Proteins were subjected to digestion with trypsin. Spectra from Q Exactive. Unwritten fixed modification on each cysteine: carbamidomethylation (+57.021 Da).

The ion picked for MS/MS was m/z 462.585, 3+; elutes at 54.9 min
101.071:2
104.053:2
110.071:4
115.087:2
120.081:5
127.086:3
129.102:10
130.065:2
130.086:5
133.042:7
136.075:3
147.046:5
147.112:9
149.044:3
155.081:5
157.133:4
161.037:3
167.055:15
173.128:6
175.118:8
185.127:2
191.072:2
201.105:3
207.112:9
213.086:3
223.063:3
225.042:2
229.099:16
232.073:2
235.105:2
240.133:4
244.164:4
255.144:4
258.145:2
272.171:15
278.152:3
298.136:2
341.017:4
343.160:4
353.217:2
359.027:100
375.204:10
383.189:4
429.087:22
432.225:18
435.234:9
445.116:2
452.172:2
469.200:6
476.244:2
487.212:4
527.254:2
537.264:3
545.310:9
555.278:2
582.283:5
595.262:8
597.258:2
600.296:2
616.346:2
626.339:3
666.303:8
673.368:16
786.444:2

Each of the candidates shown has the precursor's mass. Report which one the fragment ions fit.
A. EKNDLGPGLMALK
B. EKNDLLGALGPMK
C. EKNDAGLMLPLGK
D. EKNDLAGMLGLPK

B, sequence EKNDLLGALGPMK. Compare the matched b and y ions: 5 for A, 11 for B, 3 for C and 6 for D.

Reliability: 99%
Ion assignments: 432.225: y4; 673.368: y7; 375.204: y3; 129.102: y1-H2O; 147.112: y1; 545.310: y5; 469.200: b4-H2O; 582.283: b5-H2O; 130.086: y1-NH3; 487.212: b4; 343.160: NDL internal; 240.133: b2-H2O; 278.152: y2; 600.296: b5; 616.346: y6; 104.053: imm M; 786.444: y8; 235.105: b4-H2O++; 258.145: b2